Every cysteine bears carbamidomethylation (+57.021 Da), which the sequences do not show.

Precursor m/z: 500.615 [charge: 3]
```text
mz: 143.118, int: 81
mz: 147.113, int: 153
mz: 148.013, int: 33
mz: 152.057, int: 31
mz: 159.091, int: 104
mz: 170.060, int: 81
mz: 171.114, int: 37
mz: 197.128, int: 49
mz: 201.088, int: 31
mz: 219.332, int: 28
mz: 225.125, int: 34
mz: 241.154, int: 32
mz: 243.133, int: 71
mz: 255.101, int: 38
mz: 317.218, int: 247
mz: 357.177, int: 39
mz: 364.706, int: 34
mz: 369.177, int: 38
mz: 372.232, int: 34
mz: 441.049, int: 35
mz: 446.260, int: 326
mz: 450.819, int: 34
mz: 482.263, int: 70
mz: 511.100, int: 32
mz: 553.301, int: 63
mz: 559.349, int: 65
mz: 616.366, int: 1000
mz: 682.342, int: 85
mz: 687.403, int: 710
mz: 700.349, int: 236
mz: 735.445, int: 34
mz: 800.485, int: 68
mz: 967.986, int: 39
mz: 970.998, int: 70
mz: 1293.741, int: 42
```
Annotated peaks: y6 (616.37) | y7 (687.40) | y4 (446.26) | y3 (317.22) | b6 (700.35) | y1 (147.11) | b6-H2O (682.34) | int GL-CO (143.12) | int LE (243.13) | b4-H2O (482.26) | y8 (800.49) | y5 (559.35) | b5-H2O (553.30) | int GLEG (357.18) | int GL (171.11) | int LE-H2O (225.13) | int EA (201.09)
Rank 1: EKLEAELAGLEGLK
Chance of being right: 98%
PTMs: none; Elemental formula: C66H114N16O23; Calculated mass: 1498.8243 Da; Bonds covered: 7 of 13; Protein match: Serine/threonine-protein kinase spk-1 (spk-1, Q03563); Residues the ladder does not order: E1-E6, G12-L13

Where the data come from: organism=Caenorhabditis elegans. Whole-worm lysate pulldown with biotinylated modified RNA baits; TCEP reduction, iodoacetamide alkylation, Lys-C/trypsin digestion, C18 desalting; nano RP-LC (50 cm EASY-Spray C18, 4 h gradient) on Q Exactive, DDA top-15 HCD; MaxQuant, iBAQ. Sample details: material: whole worm lysate, RNA bait pulldown; time: gravid adult; medium: NGM plates with E. coli HB101. Enzyme: trypsin. For these measurements the instrument was Q Exactive. The software merged each recognised isotope cluster into one peak at charge 1.